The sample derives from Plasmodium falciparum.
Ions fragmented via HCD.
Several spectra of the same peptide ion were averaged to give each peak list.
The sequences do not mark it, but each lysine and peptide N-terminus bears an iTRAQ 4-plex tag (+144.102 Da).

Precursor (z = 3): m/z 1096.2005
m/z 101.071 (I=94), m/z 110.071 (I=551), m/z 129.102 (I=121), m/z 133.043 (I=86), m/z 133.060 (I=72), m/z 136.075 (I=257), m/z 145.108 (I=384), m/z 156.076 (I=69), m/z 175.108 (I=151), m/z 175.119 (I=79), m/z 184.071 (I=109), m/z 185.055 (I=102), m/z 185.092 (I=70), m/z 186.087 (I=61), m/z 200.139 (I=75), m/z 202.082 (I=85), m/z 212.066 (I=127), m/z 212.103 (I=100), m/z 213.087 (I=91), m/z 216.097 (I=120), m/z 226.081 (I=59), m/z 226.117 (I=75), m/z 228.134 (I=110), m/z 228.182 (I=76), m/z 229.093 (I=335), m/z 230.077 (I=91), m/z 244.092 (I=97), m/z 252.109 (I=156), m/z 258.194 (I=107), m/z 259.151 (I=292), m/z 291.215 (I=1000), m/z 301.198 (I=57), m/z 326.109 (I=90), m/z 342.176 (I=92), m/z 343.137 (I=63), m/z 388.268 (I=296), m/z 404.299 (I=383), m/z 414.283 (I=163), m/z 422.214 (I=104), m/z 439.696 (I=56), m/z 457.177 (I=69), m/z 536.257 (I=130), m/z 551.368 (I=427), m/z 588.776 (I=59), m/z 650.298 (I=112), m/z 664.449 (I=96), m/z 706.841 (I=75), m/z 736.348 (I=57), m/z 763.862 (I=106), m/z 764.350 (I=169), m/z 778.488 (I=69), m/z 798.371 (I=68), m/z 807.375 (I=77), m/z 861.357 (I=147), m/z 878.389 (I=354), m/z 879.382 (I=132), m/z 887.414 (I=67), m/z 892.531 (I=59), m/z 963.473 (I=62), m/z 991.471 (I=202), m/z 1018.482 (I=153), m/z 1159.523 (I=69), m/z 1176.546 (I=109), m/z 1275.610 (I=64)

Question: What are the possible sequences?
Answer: NYNNNNIQGVHNSFNYENNNNIFIK (high, 99%)

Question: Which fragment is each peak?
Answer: 291.215: y(1) | 110.071: imm H | 551.368: y(3) | 145.108: intact tag | 404.299: y(2) | 878.389: b(6) | 229.093: int NN | 259.151: b(1) | 136.075: imm Y | 991.471: b(7) | 764.350: b(5) | 252.109: int HN | 861.357: b(6)-NH3 | 879.382: b(6)+i | 536.257: b(3) | 216.097: int EN-CO | 650.298: b(4) | 228.134: int NI | 184.071: int NS-H2O | 1176.546: b(9) | 763.862: b(12)(2+) | 422.214: b(2) | 244.092: int EN | 664.449: y(4) | 101.071: imm Q | 342.176: int NNI | 202.082: int NS | 807.375: b(13)(2+) | 200.139: int NI-CO | 706.841: b(11)(2+) | 457.177: int NNNN | 1159.523: b(9)-NH3 | 778.488: y(5) | 798.371: b(13)-H2O(2+) | 1275.610: b(10) | 343.137: int NNN | 963.473: a(7) | 186.087: int QG | 226.081: int EN-H2O | 892.531: y(6) | 736.348: a(5)

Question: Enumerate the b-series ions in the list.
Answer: b1, b2, b3, b4, b5, b6, b7, b9, b10, b11, b12 and b13.

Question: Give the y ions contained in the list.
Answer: y1, y2, y3, y4, y5 and y6.

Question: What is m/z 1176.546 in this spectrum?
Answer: m/z 1176.546: b(9), the first 9 residues (NYNNNNIQG), charge 1+.